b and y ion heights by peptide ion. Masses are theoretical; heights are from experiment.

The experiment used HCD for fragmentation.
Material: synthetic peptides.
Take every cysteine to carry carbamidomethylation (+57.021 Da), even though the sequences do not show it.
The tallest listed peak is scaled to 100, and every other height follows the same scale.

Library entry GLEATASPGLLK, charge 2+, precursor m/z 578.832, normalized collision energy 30
147.113 75 y1
171.113 100 b2
260.197 21 y2
300.155 37 b3
371.193 7 b4
527.355 67 y5
614.387 60 y6
685.424 57 y7
786.472 91 y8
857.509 83 y9
986.552 40 y10

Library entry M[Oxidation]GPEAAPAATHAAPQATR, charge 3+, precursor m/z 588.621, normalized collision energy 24
205.064 32 b2
302.117 5 b3
426.228 10 y8 2+
431.159 12 b4
476.752 6 y9 2+
502.197 19 b5
512.270 5 y10 2+
525.737 8 b11 2+
561.256 9 b12 2+
572.315 20 y5
573.234 12 b6
596.315 100 y12 2+
596.774 9 b13 2+
631.834 93 y13 2+
643.352 17 y6
667.352 69 y14 2+
714.389 18 y7
731.873 19 y15 2+
780.400 95 y16 2+
808.911 36 y17 2+
851.448 7 y8
913.408 4 b10
952.496 2 y9
1191.623 4 y12

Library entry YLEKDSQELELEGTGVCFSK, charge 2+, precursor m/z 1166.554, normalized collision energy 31
147.113 15 y1
234.145 37 y2
277.155 49 b2
381.213 35 y3
406.197 22 b3
534.292 9 b4
541.244 98 y4
640.312 18 y5
649.319 47 b5
697.334 44 y6
736.351 21 b6
798.381 23 y7
855.403 100 y8
864.410 19 b7
963.959 41 y17 2+
984.445 58 y9
993.452 26 b8
1028.481 19 y18 2+
1085.023 8 y19 2+
1097.530 59 y10
1106.536 23 b9
1226.572 46 y11
1235.579 27 b10
1339.656 41 y12
1348.663 11 b11
1468.699 31 y13
1477.706 21 b12
1635.775 6 b14
1683.789 25 y15
1791.865 6 b16
1798.816 19 y16

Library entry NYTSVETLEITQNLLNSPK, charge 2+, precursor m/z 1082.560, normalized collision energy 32
147.113 11 y1
244.166 29 y2
278.114 91 b2
331.198 27 y3
379.161 25 b3
445.241 39 y4
466.193 7 b4
558.325 31 y5
565.262 5 b5
671.409 15 y6
694.304 9 b6
785.452 28 y7
913.510 27 y8
1014.558 100 y9
1037.479 11 b9
1127.642 62 y10
1256.684 85 y11
1369.769 41 y12
1470.816 50 y13
1599.859 55 y14
1698.927 9 y15
1785.959 12 y16

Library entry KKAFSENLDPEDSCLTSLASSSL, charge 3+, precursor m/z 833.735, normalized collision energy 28
129.102 29 b2 2+
132.102 41 y1
219.134 100 y2
257.197 4 b2
306.166 16 y3
393.198 12 y4
403.214 3 b7 2+
459.756 9 b8 2+
464.235 9 y5
475.303 3 b4
517.269 51 b9 2+
577.319 3 y6
687.830 10 b12 2+
691.377 6 b6
731.346 7 b13 2+
805.420 7 b7
811.362 20 b14 2+
867.904 21 b15 2+
918.428 22 b16 2+
961.944 36 b17 2+
1018.486 39 b18 2+
1033.531 48 b9
1054.004 45 b19 2+
1097.520 14 b20 2+
1141.036 12 b21 2+

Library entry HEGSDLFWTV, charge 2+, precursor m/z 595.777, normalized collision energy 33
110.071 15 H immonium
118.086 10 y1
219.134 62 y2
267.109 17 b2
405.213 5 y3
526.189 22 b5
639.273 62 b6
786.342 100 b7
972.421 21 b8